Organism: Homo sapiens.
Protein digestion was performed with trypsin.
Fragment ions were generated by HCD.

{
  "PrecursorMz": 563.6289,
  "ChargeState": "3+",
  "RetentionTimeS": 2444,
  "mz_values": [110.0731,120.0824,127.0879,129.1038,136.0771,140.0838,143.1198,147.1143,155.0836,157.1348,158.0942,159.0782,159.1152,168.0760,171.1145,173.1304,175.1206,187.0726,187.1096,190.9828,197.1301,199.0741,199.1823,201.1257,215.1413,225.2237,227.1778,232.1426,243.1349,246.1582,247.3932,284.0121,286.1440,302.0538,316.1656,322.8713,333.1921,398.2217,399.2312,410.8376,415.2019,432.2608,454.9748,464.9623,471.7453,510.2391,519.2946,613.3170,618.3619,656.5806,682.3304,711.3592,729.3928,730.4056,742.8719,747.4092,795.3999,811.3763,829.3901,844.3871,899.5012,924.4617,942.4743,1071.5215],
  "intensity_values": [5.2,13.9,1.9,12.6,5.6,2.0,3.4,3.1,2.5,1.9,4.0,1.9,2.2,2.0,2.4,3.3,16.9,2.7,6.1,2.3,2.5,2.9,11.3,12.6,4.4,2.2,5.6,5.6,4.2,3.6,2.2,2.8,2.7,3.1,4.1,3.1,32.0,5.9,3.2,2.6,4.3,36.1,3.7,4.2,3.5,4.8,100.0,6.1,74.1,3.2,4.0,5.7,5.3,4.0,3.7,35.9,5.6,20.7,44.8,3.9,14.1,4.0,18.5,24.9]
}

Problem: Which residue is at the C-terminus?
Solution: R (arginine).

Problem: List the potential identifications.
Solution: IFHSQSEIEVSVSAR
Confidence: very high

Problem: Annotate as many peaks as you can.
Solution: immonium H (110.0731), immonium F (120.0824), y1-NH3 (158.0942), int. SA (159.0782), int. VS-CO (159.1152), y1 (175.1206), int. VS (187.1096), b4++ (243.1349), y2 (246.1582), y3-NH3 (316.1656), y3 (333.1921), b3 (398.2217), b7++ (415.2019), y4 (432.2608), b8++ (471.7453), y5 (519.2946), b5 (613.3170), y6 (618.3619), b6-H2O (682.3304), y7-H2O (729.3928), y7 (747.4092), b7-H2O (811.3763), b7 (829.3901), b8-H2O (924.4617), b8 (942.4743), b9 (1071.5215)

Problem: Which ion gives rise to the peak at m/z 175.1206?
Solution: For m/z 175.1206, the assignment is y1: the last residue (R), charge 1+.

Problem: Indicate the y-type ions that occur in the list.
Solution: y1, y2, y3, y4, y5, y6 and y7.

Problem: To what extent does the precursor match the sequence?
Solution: Calculated m/z: 563.6249; error: +7.1 ppm.